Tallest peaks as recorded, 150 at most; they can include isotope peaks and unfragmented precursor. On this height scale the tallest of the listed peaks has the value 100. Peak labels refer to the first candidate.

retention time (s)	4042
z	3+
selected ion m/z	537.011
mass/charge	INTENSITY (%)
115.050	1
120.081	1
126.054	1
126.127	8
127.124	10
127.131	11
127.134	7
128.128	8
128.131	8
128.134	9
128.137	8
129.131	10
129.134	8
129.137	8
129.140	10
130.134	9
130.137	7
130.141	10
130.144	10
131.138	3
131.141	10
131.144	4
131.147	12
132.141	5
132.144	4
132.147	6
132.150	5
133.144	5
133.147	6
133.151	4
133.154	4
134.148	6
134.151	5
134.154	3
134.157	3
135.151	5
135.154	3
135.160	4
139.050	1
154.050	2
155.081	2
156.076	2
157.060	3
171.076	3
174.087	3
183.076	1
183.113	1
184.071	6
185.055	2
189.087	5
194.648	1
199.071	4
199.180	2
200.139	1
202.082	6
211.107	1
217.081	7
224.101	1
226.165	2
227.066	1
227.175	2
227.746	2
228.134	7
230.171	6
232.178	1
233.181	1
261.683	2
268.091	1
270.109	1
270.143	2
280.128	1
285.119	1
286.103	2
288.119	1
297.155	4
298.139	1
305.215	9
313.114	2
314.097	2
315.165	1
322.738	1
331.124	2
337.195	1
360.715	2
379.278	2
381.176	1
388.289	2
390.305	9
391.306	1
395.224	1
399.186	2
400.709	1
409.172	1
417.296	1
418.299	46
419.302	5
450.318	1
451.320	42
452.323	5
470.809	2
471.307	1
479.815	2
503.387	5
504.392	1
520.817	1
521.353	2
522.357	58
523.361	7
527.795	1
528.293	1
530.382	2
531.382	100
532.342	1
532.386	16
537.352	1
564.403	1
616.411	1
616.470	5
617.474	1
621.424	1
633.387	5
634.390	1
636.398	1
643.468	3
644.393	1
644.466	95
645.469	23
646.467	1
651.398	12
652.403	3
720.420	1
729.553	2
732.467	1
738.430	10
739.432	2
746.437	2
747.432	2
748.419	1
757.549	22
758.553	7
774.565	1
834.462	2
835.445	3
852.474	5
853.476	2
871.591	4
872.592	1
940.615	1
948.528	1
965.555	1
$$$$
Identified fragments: tag reporter at 126.127 | tag reporter at 127.124 | tag reporter at 127.131 | tag reporter at 127.134 | tag reporter at 128.128 | tag reporter at 128.131 | tag reporter at 128.134 | tag reporter at 128.137 | tag reporter at 129.131 | tag reporter at 129.134 | tag reporter at 129.137 | tag reporter at 129.140 | tag reporter at 130.134 | tag reporter at 130.137 | tag reporter at 130.141 | tag reporter at 130.144 | tag reporter at 131.138 | tag reporter at 131.141 | tag reporter at 131.144 | tag reporter at 131.147 | tag reporter at 132.141 | tag reporter at 132.144 | tag reporter at 132.147 | tag reporter at 132.150 | tag reporter at 133.144 | tag reporter at 133.147 | tag reporter at 133.151 | tag reporter at 133.154 | tag reporter at 134.148 | tag reporter at 134.151 | tag reporter at 134.154 | tag reporter at 134.157 | tag reporter at 135.151 | tag reporter at 135.154 | tag reporter at 135.160 | internal-NS-CO at 174.087 | internal-NS-H2O at 184.071 | internal-SE-CO at 189.087 | internal-SE-H2O at 199.071 | internal-II-CO at 199.180 | internal-LN-CO at 200.139 | internal-NS at 202.082 | internal-SE at 217.081 | y1++ at 226.165 | internal-II at 227.175 | internal-LN at 228.134 | y2++ at 261.683 | internal-SEA-H2O at 270.109 | internal-SEA at 288.119 | internal-LNS-H2O at 297.155 | cleaved tag at 305.215 | internal-NSE-H2O at 313.114 | internal-LNS at 315.165 | internal-NSE at 331.124 | y4-H2O++ at 360.715 | a1 at 390.305 | a1 13C at 391.306 | b1 at 418.299 | b1 13C at 419.302 | y1 at 451.320 | y1 13C at 452.323 | a2 at 503.387 | a2 13C at 504.392 | y2 at 522.357 | y2 13C at 523.361 | b2 at 531.382 | b2 13C at 532.386 | a3 at 616.470 | a3 13C at 617.474 | y3-H2O at 633.387 | y3-H2O 13C at 634.390 | b3 at 644.466 | b3 13C at 645.469 | b3 13C2 at 646.467 | y3 at 651.398 | y3 13C at 652.403 | y4-H2O at 720.420 | a4 at 729.553 | y4 at 738.430 | y4 13C at 739.432 | b4 at 757.549 | b4 13C at 758.553 | y5-H2O at 834.462 | y5-NH3 at 835.445 | y5 at 852.474 | y5 13C at 853.476 | b5 at 871.591 | b5 13C at 872.592 | b6-H2O at 940.615 | y6-NH3 at 948.528 | y6 at 965.555
Candidate peptides: {"(tmtpro)-LIILNSEAK(tmtpro)": "high"}
Modified residues: a TMTpro tag on the N-terminus and a TMTpro tag on K9 | Theoretical neutral mass: 1608.0107 Da | Explained intensity: 90% | Protein's organism: Homo sapiens | Order not fixed by the main ion series: none

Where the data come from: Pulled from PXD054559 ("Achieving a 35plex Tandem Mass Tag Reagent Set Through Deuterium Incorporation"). This one is from Homo sapiens. Conditions of this sample: material: cells. The proteins were cleaved with trypsin. Fragmentation | HCD.